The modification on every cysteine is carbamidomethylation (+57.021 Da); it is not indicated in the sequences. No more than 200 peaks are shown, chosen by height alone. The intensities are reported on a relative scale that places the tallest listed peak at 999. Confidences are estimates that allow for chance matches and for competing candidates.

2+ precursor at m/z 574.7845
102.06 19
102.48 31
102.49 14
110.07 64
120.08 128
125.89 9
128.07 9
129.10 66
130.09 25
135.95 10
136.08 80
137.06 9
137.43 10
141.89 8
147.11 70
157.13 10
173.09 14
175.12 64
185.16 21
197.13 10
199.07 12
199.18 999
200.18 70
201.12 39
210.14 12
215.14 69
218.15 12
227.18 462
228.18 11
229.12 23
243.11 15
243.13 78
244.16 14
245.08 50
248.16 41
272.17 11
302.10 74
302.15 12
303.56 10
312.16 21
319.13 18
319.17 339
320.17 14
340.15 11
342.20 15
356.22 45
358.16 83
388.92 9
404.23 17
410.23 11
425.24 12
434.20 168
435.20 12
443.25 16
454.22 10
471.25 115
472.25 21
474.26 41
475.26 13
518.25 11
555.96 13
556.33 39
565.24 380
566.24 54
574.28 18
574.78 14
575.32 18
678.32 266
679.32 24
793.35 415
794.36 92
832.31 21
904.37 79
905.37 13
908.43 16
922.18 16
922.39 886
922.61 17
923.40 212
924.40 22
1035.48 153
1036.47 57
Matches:
1. LLEDIMDGSR (confidence 0.99)
Modifications: none
Elemental formula: C47H81N13O18S
Calculated mass: 1147.5543 Da
Mass error: +0.1 ppm
Matched intensity: 80%
Protein: DEAD-box ATP-dependent RNA helicase 20 (RH20, Q9C718)
Residues: 337-346
Organism: Arabidopsis thaliana
Neutral mass: 1147.554 Da
Order not shown by the fragments: G8-S9
Assigned peaks:
175.12: y1
319.17: y3
434.20: y4
565.24: y5
678.32: y6
793.35: y7
922.39: y8
1035.48: y9
518.25: y9 2+
227.18: b2
356.22: b3
471.25: b4
302.15: y3-NH3
199.18: a2
574.78: precursor 2+
201.12: DI-CO internal
215.14: LE-CO internal
229.12: DI internal
243.13: LE internal
245.08: ED internal
358.16: LED internal
102.06: imm E
200.18: a2 M+1
228.18: b2 M+1
320.17: y3 M+1
435.20: y4 M+1
566.24: y5 M+1
794.36: y7 M+1
923.40: y8 M+1
924.40: y8 M+2
1036.47: y9 M+1

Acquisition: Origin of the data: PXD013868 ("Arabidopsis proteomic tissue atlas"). Species: Arabidopsis thaliana. The sample: strain: Columbia-0; genotype: wild type. The protease here was trypsin. The mass spectrometer used was Q Exactive HF, with HCD as the fragmentation method.